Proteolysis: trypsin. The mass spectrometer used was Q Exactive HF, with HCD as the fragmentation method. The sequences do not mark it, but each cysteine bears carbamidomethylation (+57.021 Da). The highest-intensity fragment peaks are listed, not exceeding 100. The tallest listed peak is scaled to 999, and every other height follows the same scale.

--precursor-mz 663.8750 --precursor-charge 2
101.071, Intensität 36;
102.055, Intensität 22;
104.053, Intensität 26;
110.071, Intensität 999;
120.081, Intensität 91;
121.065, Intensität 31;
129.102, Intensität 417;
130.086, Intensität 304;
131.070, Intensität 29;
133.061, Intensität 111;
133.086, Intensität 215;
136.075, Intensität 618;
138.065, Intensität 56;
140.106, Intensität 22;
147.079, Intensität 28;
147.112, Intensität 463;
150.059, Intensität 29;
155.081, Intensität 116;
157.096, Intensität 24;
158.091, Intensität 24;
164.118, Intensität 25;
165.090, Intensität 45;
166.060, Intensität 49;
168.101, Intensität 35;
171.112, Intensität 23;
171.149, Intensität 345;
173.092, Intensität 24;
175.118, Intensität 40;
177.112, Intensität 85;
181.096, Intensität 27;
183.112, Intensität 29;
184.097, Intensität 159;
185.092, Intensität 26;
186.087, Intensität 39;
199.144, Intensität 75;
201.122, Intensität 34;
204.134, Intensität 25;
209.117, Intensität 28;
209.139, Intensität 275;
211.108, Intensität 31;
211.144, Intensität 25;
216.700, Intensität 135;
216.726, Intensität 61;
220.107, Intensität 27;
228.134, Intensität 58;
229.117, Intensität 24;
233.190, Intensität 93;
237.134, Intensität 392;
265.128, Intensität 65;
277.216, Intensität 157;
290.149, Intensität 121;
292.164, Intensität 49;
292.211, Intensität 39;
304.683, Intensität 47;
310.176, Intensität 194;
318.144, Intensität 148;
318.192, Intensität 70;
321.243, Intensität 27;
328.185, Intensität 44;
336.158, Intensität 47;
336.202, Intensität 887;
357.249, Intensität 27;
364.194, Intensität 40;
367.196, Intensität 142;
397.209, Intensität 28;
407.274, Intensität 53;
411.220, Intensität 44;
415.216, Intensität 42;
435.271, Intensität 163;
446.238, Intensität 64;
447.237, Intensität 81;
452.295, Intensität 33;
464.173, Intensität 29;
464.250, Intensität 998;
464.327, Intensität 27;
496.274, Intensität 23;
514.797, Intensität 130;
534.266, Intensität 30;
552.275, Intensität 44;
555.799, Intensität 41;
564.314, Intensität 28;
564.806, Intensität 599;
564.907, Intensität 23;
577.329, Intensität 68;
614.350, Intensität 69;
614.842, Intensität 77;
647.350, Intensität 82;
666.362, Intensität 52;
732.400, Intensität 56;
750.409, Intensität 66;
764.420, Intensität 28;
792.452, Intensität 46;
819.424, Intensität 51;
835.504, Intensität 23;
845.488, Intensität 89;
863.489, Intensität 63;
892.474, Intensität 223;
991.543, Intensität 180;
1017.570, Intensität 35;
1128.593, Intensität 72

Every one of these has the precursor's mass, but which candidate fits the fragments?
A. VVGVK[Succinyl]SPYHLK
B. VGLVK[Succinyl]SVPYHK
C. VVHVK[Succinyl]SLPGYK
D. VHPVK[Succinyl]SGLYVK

Chosen: C (VVHVK[Succinyl]SLPGYK).

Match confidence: very likely
Marked peaks:
  147.112 y1
  310.176 y2
  367.196 y3
  464.250 y4
  577.329 y5
  892.474 y7
  991.543 y8
  496.274 y8++
  1128.593 y9
  564.806 y9++
  199.144 b2
  336.202 b3
  435.271 b4
  750.409 b6
  863.489 b7
  1017.570 b9
  129.102 y1-H2O
  130.086 y1-NH3
  292.164 y2-H2O
  446.238 y4-H2O
  555.799 y9-H2O++
  318.192 b3-H2O
  732.400 b6-H2O
  845.488 b7-H2O
  171.149 a2
  407.274 a4
  835.504 a7
  155.081 int. PG
  183.112 int. SL-H2O
  201.122 int. SL
  209.139 int. VH-CO
  211.144 int. LP
  237.134 int. VH
  318.144 int. PGY
  328.185 int. VK[Succinyl]
  397.209 int. VK[Succinyl]S-H2O
  415.216 int. VK[Succinyl]S
  552.275 int. HVK[Succinyl]S
  564.314 int. VHVK[Succinyl]
  110.071 immonium H
  136.075 immonium Y